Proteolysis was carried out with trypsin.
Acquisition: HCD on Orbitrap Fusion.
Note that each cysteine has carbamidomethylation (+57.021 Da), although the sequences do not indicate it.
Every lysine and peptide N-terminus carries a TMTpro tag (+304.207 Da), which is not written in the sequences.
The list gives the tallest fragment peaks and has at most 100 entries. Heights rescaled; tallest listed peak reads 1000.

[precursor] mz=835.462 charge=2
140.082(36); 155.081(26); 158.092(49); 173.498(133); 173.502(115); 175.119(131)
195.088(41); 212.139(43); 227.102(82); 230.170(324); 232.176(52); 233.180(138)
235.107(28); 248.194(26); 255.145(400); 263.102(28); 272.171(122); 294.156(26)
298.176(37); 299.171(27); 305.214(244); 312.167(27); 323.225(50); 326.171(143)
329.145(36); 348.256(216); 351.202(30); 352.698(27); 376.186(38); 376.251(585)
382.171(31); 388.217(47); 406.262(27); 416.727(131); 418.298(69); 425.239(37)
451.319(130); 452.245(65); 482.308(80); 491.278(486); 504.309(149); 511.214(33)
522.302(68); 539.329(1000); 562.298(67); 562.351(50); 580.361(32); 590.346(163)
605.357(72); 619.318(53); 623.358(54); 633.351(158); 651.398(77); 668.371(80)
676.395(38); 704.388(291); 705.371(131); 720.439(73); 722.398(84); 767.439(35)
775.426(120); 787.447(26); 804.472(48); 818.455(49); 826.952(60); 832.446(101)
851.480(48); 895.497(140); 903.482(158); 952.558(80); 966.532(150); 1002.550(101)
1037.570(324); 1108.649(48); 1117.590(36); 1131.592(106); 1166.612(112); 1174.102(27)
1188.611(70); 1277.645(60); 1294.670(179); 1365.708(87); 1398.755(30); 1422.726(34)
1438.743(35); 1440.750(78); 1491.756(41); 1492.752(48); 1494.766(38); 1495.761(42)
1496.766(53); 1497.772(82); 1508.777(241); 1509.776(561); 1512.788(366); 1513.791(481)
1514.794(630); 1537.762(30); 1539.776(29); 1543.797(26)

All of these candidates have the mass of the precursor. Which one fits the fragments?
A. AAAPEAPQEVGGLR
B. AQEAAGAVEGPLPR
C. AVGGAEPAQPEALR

Answer: B
b and y ions with a match: 3 for A, 22 for B and 3 for C.

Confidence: very strong, 99%
Peak identities: 539.329 [y_5]; 376.251 [b_1]; 255.145 [y_2-NH3]; 1037.570 [y_11]; 704.388 [b_4]; 305.214 [tag ion]; 348.256 [a_1]; 1294.670 [y_13]; 633.351 [b_3]; 903.482 [b_7]; 966.532 [y_10]; 504.309 [b_2]; 895.497 [y_9]; 175.119 [y_1]; 272.171 [y_2]; 775.426 [b_5]; 1166.612 [y_12]; 1131.592 [b_9]; 832.446 [b_6]; 1002.550 [b_8]; 482.308 [y_4]; 668.371 [y_6]; 605.357 [a_3]; 1188.611 [b_10]; 522.302 [y_5-NH3]; 1277.645 [y_13-NH3]; 826.952 [p-NH3 2+]; 158.092 [y_1-NH3]; 676.395 [a_4]; 329.145 [int QEA]; 767.439 [y_7]; 1398.755 [b_12]; 299.171 [int AGAV]; 155.081 [int GP]